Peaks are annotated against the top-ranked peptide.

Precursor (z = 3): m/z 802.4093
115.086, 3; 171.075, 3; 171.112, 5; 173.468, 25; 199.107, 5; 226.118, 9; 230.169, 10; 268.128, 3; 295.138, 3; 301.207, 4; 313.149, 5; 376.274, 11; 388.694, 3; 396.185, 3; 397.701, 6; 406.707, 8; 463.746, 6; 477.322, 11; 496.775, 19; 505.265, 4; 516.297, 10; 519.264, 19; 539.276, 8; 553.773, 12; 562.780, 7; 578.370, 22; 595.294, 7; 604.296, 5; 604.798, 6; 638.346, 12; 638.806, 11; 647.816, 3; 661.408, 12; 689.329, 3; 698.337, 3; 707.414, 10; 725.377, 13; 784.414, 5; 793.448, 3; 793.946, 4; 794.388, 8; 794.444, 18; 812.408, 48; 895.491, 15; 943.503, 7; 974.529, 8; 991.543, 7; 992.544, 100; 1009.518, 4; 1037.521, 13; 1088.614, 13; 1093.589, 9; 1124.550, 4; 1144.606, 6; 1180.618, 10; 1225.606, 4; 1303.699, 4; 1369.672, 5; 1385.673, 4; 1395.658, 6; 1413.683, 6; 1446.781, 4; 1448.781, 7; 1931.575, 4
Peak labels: 376.274: y1+ | 477.322: y2+ | 578.370: y3+ | 707.414: y4+ | 794.444: y5+ | 895.491: y6+ | 992.544: y7+ | 496.775: y7++ | 1093.589: y8+ | 1180.618: y9+ | 539.276: b2+ | 638.346: b3+ | 725.377: b4+ | 812.408: b5+ | 406.707: b5++ | 1037.521: b7+ | 519.264: b7++ | 1124.550: b8+ | 562.780: b8++ | 1225.606: b9+ | 1413.683: b11+ | 974.529: y7-H2O+ | 397.701: b5-H2O++ | 553.773: b8-H2O++ | 604.296: b9-H2O++ | 647.816: b10-H2O++ | 1395.658: b11-H2O+ | 698.337: b11-H2O++ | 784.414: a5+ | 1009.518: a7+ | 171.112: int. TP-CO | 199.107: int. TP | 226.118: int. PQ | 295.138: int. SPQ-H2O | 313.149: int. SPQ | 230.169: intact tag | 604.798: b9-H2O++ isotope
Potential peptides:
1. (+229.16)-H(+57.02)DVSSPQSTSTPTSETTK(+229.16) (confidence 65%)
2. (+229.16)-HD(+57.02)VSSPQSTSTPTSETTK(+229.16) (confidence 10%)
3. anything else (confidence 25%)
Observed mass: 2404.206 Da

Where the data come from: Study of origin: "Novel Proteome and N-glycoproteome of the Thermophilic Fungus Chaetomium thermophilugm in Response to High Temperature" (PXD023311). The sample analysed here came from Thermochaetoides thermophila. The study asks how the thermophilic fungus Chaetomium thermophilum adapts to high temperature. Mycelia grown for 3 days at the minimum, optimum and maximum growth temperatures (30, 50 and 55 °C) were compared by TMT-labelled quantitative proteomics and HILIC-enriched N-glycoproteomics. Sample conditions: strain: CGMCC 3.17990; material: mycelium; medium: CCM medium; time: 3 days growth; temperature: 30, 50 and 55 °C mixed in one TMT set; fraction: 7. The peptides come from proteins digested with trypsin. Tandem mass spectra were obtained on Q Exactive Plus by means of HCD fragmentation.